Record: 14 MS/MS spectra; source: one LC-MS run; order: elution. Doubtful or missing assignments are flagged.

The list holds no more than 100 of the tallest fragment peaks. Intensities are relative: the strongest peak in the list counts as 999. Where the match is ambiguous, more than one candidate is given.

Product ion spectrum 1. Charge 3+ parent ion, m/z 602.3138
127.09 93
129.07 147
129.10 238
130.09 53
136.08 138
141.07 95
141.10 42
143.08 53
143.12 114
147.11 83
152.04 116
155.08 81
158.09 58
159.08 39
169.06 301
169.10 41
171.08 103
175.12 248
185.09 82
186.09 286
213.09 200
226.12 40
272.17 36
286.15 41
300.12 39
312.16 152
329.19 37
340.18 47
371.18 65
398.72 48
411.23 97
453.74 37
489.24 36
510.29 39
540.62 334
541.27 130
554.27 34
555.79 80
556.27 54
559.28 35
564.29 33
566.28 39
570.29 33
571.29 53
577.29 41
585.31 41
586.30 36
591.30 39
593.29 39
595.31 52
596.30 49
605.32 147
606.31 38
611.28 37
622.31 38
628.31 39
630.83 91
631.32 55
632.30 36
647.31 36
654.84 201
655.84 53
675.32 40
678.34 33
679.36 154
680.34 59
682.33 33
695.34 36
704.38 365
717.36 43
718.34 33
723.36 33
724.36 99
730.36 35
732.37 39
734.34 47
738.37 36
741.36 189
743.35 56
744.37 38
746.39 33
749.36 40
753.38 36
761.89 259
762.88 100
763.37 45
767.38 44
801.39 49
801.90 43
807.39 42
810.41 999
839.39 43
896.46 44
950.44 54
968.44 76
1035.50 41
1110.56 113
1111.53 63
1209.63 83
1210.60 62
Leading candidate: GQPDVVVK(+14.02)EDEEYKR (90%)
Interpreted peaks: {"immonium Y": 136.08, "a2": 158.09, "b2-NH3": 169.06, "y1": 175.12, "PD-CO internal": 185.09, "b2": 186.09, "PD internal": 213.09, "QP internal": 226.12, "PDV internal": 312.16, "PDVV internal": 411.23, "PDVVV internal": 510.29, "y13+++": 540.62, "b10++": 541.27, "y4": 595.31, "b6": 596.30, "y9++": 605.32, "y10++": 654.84, "b7-NH3": 678.34, "y11++": 704.38, "y5": 724.36, "b13-NH3++": 743.35, "y12-NH3++": 753.38, "y12++": 761.89, "y13-NH3++": 801.90, "b14-NH3++": 807.39, "y13++": 810.41, "y6": 839.39, "y7-H2O": 950.44, "y7": 968.44, "y8": 1110.56, "y9": 1209.63, "b11": 1210.60}

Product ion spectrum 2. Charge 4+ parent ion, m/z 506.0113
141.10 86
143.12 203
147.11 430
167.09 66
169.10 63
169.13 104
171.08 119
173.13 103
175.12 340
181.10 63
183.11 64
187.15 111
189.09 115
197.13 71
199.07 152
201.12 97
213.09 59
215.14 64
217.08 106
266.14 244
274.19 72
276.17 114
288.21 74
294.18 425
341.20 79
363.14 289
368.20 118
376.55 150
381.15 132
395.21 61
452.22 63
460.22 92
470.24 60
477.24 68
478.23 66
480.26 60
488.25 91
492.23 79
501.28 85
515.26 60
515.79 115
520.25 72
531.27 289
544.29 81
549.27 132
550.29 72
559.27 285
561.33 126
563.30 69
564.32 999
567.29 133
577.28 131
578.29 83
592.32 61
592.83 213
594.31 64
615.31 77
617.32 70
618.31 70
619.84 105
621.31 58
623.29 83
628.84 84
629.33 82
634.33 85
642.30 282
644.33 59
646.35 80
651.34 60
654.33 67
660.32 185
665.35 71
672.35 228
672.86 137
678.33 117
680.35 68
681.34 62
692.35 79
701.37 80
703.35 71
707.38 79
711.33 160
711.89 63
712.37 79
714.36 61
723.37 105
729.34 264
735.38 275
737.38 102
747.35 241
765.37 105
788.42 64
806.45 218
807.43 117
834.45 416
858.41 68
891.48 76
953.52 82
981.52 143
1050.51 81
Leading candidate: EGH(+57.02)PVTSEPSRPEPAVFK (45%); alternatively (+57.02)-EGHPVTSEPSRPEPAVFK (20%); alternatively something else (35%)
These differ only in where the modification sits.
Interpreted peaks (top candidate): {"y1": 147.11, "y3++": 197.13, "y2-H2O": 276.17, "y2": 294.18, "b3-H2O": 363.14, "y10+++": 376.55, "b3": 381.15, "EPSR internal": 470.24, "RPEP internal": 480.26, "y9++": 515.79, "b5-H2O": 559.27, "y10++": 564.32, "PSRPE internal": 567.29, "b5": 577.28, "y11-H2O++": 619.84, "y11++": 628.84, "b6-H2O": 660.32, "y12++": 672.35, "b6": 678.33, "y13-NH3++": 714.36, "b7-H2O": 747.35}

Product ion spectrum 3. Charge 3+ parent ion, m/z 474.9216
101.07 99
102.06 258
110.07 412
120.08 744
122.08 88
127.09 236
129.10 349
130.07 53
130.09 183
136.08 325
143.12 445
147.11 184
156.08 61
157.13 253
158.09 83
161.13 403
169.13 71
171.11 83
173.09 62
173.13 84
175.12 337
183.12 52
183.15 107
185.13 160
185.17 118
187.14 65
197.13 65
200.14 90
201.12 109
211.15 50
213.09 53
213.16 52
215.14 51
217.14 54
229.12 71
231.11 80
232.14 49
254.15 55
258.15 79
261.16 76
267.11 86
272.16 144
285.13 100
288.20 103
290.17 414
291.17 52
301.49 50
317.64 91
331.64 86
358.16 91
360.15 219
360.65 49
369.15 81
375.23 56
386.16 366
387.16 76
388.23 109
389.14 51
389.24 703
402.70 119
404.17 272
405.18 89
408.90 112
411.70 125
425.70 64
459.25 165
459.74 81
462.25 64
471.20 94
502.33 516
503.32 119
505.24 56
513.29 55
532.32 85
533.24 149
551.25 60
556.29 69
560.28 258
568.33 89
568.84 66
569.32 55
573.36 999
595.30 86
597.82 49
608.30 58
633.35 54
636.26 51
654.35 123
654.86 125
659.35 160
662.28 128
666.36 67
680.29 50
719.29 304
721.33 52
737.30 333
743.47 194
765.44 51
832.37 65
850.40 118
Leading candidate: EHHFEGIALVE(+14.02)K (85%); alternatively EHHFEGIALVEK(+14.02) (5%)
These differ only in where the modification sits.
Interpreted peaks (top candidate): {"a1": 102.06, "immonium H": 110.07, "immonium F": 120.08, "y1-H2O": 129.10, "y1-NH3": 130.09, "GI-CO internal": 143.12, "y1": 147.11, "IA-CO internal": 157.13, "GI internal": 171.11, "IA internal": 185.13, "LV-CO internal": 185.17, "LV internal": 213.16, "b2": 267.11, "y2-H2O": 272.16, "y2": 290.17, "b5-H2O++": 331.64, "b6-H2O++": 360.15, "b6++": 369.15, "b3-H2O": 386.16, "y3": 389.24, "b3": 404.17, "b7++": 425.70, "HFEG internal": 471.20, "y4": 502.33, "b4-H2O": 533.24, "b4": 551.25, "y5": 573.36, "b5-H2O": 662.28, "b5": 680.29, "b6-H2O": 719.29, "b6": 737.30, "y7": 743.47, "b7-H2O": 832.37, "b7": 850.40}

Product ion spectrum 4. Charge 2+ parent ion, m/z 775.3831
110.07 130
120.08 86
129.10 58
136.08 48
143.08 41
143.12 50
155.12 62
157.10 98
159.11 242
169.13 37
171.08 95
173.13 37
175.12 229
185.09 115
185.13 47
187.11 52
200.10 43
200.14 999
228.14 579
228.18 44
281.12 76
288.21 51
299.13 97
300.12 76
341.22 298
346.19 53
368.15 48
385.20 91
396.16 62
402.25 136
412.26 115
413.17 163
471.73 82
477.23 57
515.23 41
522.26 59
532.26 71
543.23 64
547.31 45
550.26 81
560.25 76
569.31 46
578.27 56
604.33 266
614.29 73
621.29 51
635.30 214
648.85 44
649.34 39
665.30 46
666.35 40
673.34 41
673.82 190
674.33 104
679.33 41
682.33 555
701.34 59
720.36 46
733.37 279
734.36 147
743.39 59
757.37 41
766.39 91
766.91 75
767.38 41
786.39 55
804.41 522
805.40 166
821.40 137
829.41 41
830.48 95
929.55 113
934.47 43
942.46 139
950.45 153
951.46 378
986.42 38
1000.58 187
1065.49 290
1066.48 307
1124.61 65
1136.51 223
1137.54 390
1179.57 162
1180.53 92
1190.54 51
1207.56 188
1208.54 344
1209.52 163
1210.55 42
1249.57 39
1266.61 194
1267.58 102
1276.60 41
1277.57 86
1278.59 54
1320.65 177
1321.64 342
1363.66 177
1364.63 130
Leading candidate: SVPSNNFAEGC(+57.02)VLR (99%)
Interpreted peaks: {"immonium F": 120.08, "a2": 159.11, "y1": 175.12, "b2": 187.11, "y2": 288.21, "y4": 547.31, "y5": 604.33, "y12-NH3++": 673.82, "y12++": 682.33, "y6": 733.37, "y7-H2O": 786.39, "y7": 804.41, "y8": 951.46, "b10-NH3": 986.42, "y10": 1179.57, "y11-NH3": 1249.57, "y11": 1266.61, "y12": 1363.66}

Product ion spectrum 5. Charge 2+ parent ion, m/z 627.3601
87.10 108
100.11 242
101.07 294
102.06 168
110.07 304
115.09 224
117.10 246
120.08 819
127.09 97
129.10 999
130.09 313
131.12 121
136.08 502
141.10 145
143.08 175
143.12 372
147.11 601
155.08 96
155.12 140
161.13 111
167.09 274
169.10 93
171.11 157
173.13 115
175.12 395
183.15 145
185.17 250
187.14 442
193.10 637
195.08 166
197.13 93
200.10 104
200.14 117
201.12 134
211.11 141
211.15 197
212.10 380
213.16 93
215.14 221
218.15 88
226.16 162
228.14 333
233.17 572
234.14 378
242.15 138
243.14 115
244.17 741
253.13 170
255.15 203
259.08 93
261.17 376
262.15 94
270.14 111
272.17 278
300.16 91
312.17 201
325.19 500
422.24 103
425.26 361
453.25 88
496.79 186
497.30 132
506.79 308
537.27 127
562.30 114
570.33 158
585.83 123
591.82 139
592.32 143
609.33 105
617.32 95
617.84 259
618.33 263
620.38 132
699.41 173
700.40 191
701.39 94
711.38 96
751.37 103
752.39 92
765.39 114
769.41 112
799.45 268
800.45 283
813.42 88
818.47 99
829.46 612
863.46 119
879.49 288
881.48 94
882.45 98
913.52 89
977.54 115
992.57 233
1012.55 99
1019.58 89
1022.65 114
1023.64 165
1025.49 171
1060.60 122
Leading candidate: LQH(+57.02)GSILGFPK (45%); alternatively something else (55%)
Interpreted peaks: {"immonium Q": 101.07, "immonium H": 110.07, "immonium F": 120.08, "y1-H2O": 129.10, "y1-NH3": 130.09, "y1": 147.11, "y2-H2O": 226.16, "b2": 242.15, "y2": 244.17, "y9++": 506.79, "y10-NH3++": 562.30, "y8": 818.47, "b8": 863.46, "y9": 1012.55}

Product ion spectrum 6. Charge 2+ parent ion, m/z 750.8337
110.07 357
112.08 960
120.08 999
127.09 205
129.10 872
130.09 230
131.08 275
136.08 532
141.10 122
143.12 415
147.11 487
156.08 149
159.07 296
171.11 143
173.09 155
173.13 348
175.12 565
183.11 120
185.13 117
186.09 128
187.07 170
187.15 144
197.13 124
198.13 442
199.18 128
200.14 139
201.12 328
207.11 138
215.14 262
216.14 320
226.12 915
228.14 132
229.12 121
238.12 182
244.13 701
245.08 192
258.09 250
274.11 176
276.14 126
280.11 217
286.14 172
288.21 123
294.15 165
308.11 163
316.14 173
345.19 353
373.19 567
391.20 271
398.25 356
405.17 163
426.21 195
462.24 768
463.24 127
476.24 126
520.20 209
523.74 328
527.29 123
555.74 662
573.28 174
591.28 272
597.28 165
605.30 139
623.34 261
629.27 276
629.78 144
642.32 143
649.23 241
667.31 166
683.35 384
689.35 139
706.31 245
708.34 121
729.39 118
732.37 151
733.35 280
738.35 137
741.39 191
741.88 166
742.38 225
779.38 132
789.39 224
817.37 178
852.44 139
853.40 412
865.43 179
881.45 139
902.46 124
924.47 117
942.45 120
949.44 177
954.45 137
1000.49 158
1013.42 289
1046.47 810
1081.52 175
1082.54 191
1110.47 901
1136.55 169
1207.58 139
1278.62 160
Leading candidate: K(+27.99)SFPC(+57.02)FDEPAM(+15.99)K (90%)
Interpreted peaks: {"immonium F": 120.08, "a1": 129.10, "y1-NH3": 130.09, "y1": 147.11, "a2": 216.14, "b2-H2O": 226.12, "b2": 244.13, "y2-H2O": 276.14, "y2": 294.15, "b3-H2O": 373.19, "b3": 391.20, "y4": 462.24, "b8++": 520.20, "y9-CH4SO++": 523.74, "y5-CH4SO": 527.29, "y9++": 555.74, "y5-H2O": 573.28, "y5": 591.28, "y10++": 629.27, "y6": 706.31, "y7-CH4SO": 789.39, "y7": 853.40, "y8": 1013.42, "y9-CH4SO": 1046.47, "y9": 1110.47}

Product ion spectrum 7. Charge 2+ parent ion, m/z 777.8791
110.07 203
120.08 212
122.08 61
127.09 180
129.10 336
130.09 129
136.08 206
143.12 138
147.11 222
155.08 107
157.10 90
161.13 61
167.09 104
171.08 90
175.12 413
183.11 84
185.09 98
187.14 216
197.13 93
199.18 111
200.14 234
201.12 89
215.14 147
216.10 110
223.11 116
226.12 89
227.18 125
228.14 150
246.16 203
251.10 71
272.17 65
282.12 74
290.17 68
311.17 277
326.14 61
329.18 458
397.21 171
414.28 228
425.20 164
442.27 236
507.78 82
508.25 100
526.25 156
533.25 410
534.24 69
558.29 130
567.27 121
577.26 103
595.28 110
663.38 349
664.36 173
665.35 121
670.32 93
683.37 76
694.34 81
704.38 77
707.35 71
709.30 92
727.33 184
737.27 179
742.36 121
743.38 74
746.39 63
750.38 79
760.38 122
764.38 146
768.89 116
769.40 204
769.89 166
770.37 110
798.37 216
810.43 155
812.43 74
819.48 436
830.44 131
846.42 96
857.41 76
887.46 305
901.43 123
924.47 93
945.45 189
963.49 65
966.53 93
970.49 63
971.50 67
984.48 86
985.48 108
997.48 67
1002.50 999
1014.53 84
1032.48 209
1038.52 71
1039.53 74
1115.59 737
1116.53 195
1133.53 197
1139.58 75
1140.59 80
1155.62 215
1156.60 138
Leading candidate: VGSGDTNNFPYLE(+14.02)K (40%); alternatively something else (60%)
Interpreted peaks: {"immonium F": 120.08, "a2": 129.10, "y1-NH3": 130.09, "immonium Y": 136.08, "y1": 147.11, "b2": 157.10, "b3-H2O": 226.12, "y2": 290.17, "y5": 663.38, "y6": 810.43, "y7": 924.47, "y8": 1038.52, "y8 13C": 1039.53, "y9": 1139.58, "y9 13C": 1140.59}

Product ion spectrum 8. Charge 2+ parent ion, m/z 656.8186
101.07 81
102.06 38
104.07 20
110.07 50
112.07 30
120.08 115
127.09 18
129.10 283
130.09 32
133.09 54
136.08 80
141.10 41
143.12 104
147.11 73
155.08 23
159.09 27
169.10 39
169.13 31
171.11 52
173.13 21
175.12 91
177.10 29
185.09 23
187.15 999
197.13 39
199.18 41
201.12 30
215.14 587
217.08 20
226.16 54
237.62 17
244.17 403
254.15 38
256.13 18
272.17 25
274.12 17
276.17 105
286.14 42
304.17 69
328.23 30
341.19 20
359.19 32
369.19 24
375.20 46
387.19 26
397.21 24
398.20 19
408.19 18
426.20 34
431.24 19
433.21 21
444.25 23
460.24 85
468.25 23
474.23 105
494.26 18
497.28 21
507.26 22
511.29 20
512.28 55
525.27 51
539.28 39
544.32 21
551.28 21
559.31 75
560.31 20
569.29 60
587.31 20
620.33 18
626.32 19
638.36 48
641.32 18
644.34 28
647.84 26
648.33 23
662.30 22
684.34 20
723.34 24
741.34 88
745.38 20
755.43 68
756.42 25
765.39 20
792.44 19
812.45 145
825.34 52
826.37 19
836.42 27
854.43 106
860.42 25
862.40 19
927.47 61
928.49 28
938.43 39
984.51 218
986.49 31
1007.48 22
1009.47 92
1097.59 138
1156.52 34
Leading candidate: (+57.02)-VFALYNDEER (75%); alternatively something else (25%)
Interpreted peaks: {"immonium E": 102.06, "immonium F": 120.08, "a1": 129.10, "immonium Y": 136.08, "y1": 175.12, "a2": 276.17, "b2": 304.17, "b3": 375.20, "y3": 433.21, "b6": 765.39, "y6": 825.34, "y7": 938.43, "b8": 1009.47, "y9": 1156.52}

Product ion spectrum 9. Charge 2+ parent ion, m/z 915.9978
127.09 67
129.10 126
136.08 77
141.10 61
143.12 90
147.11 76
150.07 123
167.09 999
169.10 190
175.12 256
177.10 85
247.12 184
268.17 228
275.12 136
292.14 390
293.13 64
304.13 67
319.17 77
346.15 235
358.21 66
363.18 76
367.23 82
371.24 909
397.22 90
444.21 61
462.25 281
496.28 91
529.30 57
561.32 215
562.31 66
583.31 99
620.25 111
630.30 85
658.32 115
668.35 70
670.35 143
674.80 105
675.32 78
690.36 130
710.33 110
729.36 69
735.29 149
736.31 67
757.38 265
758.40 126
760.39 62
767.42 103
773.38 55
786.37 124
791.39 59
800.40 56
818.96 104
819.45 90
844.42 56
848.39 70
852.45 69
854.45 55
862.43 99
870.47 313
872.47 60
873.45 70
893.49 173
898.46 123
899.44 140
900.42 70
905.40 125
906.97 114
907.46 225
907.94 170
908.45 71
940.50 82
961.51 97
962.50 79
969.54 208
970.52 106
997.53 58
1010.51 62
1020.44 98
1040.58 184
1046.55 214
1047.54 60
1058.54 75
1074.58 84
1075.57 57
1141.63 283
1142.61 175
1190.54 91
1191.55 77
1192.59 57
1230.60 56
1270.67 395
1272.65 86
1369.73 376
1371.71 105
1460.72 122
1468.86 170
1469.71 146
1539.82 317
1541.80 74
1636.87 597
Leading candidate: H(+57.02)PAVVETAVISSPDPVR (80%); alternatively (+57.02)-HPAVVETAVISSPDPVR (10%)
These differ only in where the modification sits.
Interpreted peaks (top candidate): {"PA-CO internal": 141.10, "a1": 167.09, "PA internal": 169.10, "y1": 175.12, "PAV internal": 268.17, "b2": 292.14, "b3": 363.18, "PAVV internal": 367.23, "y3": 371.24, "b4": 462.25, "PAVVE internal": 496.28, "b5": 561.32, "y11-H2O++": 562.31, "y5": 583.31, "y6": 670.35, "b6": 690.36, "y7": 757.38, "b7-H2O": 773.38, "b7": 791.39, "y16++": 818.96, "b8-H2O": 844.42, "y8-H2O": 852.45, "b8": 862.43, "y8": 870.47, "precursor-H2O++": 906.97, "precursor-NH3++": 907.46, "b9": 961.51, "y9": 969.54, "y10": 1040.58, "b10": 1074.58, "y11": 1141.63, "y12": 1270.67, "y13": 1369.73, "b14": 1460.72, "y15": 1539.82, "y16": 1636.87}

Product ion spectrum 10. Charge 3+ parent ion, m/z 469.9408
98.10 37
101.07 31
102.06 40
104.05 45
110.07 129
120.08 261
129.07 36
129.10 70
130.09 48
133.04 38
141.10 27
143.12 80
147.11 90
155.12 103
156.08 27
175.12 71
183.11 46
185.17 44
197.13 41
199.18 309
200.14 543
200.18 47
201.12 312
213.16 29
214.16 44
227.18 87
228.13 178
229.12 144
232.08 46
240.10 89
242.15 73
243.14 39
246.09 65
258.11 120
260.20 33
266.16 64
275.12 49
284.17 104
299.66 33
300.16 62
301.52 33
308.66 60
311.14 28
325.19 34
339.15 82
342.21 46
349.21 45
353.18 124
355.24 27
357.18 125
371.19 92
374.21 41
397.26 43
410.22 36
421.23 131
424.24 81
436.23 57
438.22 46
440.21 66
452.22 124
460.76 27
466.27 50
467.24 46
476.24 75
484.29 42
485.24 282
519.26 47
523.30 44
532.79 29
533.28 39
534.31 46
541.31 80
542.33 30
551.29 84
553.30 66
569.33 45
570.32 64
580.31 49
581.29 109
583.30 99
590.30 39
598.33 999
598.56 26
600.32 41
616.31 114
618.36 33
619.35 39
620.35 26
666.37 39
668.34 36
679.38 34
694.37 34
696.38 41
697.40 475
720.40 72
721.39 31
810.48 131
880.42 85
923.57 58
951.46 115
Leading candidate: (+57.02)-GLEQLLVGGSHLK (75%); alternatively something else (25%)
Interpreted peaks: {"immonium Q": 101.07, "immonium E": 102.06, "immonium H": 110.07, "y1-H2O": 129.10, "y1-NH3": 130.09, "y1": 147.11, "LV-CO internal": 185.17, "LL-CO internal": 199.18, "a2": 200.14, "LV internal": 213.16, "QL-CO internal": 214.16, "LL internal": 227.18, "b2": 228.13, "EQ-H2O internal": 240.10, "QL internal": 242.15, "LE internal": 243.14, "EQ internal": 258.11, "y2": 260.20, "y6++": 299.66, "y7++": 349.21, "LEQ-H2O internal": 353.18, "b3": 357.18, "LEQ internal": 371.19, "y3": 397.26, "y4-H2O": 466.27, "y4": 484.29, "b4": 485.24, "y5-H2O": 523.30, "y5": 541.31, "a5": 570.32, "b5-H2O": 580.31, "b5-NH3": 581.29, "b5": 598.33, "y7-H2O": 679.38, "b6-NH3": 694.37, "y7": 697.40, "b7": 810.48, "y9": 923.57}

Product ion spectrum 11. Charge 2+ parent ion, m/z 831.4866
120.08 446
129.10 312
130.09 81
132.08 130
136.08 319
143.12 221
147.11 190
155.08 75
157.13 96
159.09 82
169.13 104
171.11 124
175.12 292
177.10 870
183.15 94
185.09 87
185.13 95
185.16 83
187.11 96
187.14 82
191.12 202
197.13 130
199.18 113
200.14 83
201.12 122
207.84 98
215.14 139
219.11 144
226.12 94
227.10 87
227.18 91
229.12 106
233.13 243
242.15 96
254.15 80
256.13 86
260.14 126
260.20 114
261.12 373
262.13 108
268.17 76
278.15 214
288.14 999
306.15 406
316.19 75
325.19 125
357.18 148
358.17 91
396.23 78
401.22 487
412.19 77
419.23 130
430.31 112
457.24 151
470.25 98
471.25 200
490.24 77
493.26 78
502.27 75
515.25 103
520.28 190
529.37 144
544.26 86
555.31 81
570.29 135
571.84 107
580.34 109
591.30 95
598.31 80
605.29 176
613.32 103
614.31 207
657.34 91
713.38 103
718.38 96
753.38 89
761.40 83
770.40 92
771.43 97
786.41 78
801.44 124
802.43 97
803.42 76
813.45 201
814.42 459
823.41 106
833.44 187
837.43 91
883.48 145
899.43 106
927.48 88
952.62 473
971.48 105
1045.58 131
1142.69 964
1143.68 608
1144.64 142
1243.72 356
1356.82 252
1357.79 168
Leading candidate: (+57.02)-FTITPSTTQVVGILK (70%); alternatively something else (30%)
Interpreted peaks: {"immonium F": 120.08, "y1-H2O": 129.10, "y1-NH3": 130.09, "y1": 147.11, "a1": 177.10, "y2": 260.20, "a2": 278.15, "b2-H2O": 288.14, "b2": 306.15, "TIT internal": 316.19, "b3-H2O": 401.22, "b3": 419.23, "y4": 430.31, "b4-H2O": 502.27, "PSTTQ internal": 515.25, "b4": 520.28, "y5": 529.37, "y11++": 571.84, "y11": 1142.69, "y12": 1243.72, "y13": 1356.82}

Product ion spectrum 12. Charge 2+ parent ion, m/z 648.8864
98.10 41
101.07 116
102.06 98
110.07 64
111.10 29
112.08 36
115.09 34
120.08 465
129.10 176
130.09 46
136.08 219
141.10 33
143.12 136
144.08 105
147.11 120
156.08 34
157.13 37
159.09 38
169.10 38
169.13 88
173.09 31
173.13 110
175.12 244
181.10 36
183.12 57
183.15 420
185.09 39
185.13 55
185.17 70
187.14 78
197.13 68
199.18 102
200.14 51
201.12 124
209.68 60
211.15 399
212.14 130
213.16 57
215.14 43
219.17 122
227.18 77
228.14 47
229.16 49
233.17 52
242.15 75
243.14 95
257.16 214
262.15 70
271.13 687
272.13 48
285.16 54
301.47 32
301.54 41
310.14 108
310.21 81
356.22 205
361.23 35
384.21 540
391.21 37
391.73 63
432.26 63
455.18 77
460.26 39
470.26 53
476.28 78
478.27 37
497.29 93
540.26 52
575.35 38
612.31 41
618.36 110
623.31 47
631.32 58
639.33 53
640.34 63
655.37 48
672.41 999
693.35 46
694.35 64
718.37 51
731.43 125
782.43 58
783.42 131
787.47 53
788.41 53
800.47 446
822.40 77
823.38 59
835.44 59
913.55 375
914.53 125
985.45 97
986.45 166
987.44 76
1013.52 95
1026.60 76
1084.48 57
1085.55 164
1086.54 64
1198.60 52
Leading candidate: (+27.99)-ELLLQPVTISR (90%)
Interpreted peaks: {"immonium Q": 101.07, "immonium E": 102.06, "y1": 175.12, "a2": 243.14, "y2": 262.15, "b2": 271.13, "a3": 356.22, "b3": 384.21, "y7-H2O++": 391.73, "b4": 497.29, "y5": 575.35, "y6": 672.41, "y7": 800.47, "y8": 913.55}

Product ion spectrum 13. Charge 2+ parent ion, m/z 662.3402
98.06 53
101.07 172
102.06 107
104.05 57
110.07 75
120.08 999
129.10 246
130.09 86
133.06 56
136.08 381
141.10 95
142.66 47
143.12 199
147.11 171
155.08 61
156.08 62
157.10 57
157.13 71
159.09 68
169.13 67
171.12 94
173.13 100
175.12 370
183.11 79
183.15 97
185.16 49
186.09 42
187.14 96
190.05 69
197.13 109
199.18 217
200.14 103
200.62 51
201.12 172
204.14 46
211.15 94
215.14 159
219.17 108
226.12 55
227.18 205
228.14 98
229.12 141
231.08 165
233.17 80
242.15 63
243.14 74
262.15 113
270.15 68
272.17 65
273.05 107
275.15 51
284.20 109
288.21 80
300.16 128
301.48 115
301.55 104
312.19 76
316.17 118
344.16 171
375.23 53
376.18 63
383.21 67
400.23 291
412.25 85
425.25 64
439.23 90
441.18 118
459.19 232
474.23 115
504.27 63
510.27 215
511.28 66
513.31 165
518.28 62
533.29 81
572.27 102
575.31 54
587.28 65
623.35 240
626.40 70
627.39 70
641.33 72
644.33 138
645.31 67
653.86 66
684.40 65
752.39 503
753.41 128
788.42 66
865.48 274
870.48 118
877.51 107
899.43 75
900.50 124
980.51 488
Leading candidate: (+27.99)-MALDIEIATYR (85%); alternatively something else (15%)
Interpreted peaks: {"immonium E": 102.06, "immonium M": 104.05, "immonium Y": 136.08, "y1": 175.12, "b2": 231.08, "a3": 316.17, "b3": 344.16, "y3": 439.23, "b4-H2O": 441.18, "b4": 459.19, "y4": 510.27, "b5": 572.27, "y5": 623.35, "y6": 752.39, "y7": 865.48, "y8": 980.51}

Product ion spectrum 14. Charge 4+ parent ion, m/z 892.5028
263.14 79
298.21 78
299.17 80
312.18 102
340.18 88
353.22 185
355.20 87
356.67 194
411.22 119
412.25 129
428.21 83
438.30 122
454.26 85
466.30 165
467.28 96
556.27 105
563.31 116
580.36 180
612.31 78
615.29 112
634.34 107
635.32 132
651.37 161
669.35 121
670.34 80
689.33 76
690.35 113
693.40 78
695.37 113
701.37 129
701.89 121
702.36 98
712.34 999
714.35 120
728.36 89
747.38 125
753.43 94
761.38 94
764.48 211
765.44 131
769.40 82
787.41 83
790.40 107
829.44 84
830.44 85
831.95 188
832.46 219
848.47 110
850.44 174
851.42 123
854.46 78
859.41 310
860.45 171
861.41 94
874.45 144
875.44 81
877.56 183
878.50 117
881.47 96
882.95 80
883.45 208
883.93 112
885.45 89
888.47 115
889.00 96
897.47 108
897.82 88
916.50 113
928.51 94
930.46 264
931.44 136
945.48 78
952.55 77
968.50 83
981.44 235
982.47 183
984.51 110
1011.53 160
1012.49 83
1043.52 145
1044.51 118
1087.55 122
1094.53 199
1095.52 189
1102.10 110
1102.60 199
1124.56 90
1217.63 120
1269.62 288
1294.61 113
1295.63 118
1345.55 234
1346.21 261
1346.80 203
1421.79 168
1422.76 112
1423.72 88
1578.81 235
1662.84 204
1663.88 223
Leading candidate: LAINPAALLPTAASQISEVKPVLPELAFPSSEHR (90%)
Interpreted peaks: {"b3": 298.21, "AIN internal": 299.17, "y2": 312.18, "LPE internal": 340.18, "PAAL internal": 353.22, "y6++": 356.67, "PELA internal": 411.22, "b4": 412.25, "PTAAS internal": 428.21, "PTAASQ internal": 556.27, "b6-NH3": 563.31, "y5": 615.29, "y11++": 635.32, "b7": 651.37, "y6": 712.34, "b8": 764.48, "y7": 859.41, "b9": 877.56, "y25+++": 897.47, "y8": 930.46, "y18++": 1011.53, "y9": 1043.52, "y11": 1269.62, "y14": 1578.81}

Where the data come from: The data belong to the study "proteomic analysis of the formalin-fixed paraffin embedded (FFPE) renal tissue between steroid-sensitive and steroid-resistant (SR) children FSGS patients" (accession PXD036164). The sample is from Homo sapiens. Pediatric focal segmental glomerulosclerosis patients were compared by steroid response to find proteins and pathways linked to steroid resistance. Formalin-fixed paraffin-embedded renal biopsies from steroid-sensitive and steroid-resistant patients were profiled by label-free LC-MS/MS proteomics. Conditions of this sample: material: kidney biopsy, formalin-fixed paraffin-embedded; clinical group: focal segmental glomerulosclerosis (children). Enzyme used for proteolysis: trypsin. Mass spectrometer Q Exactive HF, fragmentation HCD.